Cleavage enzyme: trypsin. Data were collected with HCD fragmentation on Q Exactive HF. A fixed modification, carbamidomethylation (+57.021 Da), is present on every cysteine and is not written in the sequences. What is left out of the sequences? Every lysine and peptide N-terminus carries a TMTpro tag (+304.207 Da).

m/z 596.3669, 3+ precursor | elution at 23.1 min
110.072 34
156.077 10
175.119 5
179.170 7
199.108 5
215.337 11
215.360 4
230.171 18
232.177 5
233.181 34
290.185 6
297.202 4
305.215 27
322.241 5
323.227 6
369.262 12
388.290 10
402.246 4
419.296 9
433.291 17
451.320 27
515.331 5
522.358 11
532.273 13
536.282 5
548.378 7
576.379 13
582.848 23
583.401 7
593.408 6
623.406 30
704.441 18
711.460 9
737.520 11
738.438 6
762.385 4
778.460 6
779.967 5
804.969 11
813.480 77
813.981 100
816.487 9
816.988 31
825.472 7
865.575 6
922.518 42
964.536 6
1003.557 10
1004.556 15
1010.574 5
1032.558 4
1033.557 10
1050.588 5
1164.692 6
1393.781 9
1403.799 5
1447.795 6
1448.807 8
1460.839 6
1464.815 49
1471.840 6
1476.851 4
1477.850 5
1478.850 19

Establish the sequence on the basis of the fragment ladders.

Precursor m/z 596.3669, charge 3+, neutral mass 1786.079 Da.

y series read C-terminus first; origin at water plus a proton (19.018):
y1 451.320: +432.302 = K(+304.21)
y2 522.358: +71.038 = A
y3 623.406: +101.048 = T
y4 738.438: +115.032 = D
y5 825.472: +87.034 = S
y6 922.518: +97.046 = P
Taking the last y ion from MH+ leaves 864.57 = a gap that could be K(+304.21) + Q, after taking off the terminal +304.21

In the b series, reading runs from the N-terminus and begins at a proton (1.007):
b1 737.520: +736.513 = K(+304.21) with the terminal +304.21
b2 865.575: +128.055 = Q
b ion 1164.692: +299.117 = residues left unassigned
Spacing between the final b ion and MH+ minus water: 604.38 = residues left unassigned

The matched sequence, KQPSDTAK, has a theoretical mass of 1786.077 Da.

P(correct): 99%
Assignments: {"922.518": "y6+", "623.406": "y3+", "451.320": "y1+", "305.215": "tag ion", "582.848": "b5++", "433.291": "b2++", "369.262": "b1++", "522.358": "y2+", "737.520": "b1+", "1033.557": "y7-NH3+", "825.472": "y5+", "738.438": "y4+", "1164.692": "b5+", "865.575": "b2+", "1032.558": "y7-H2O+"}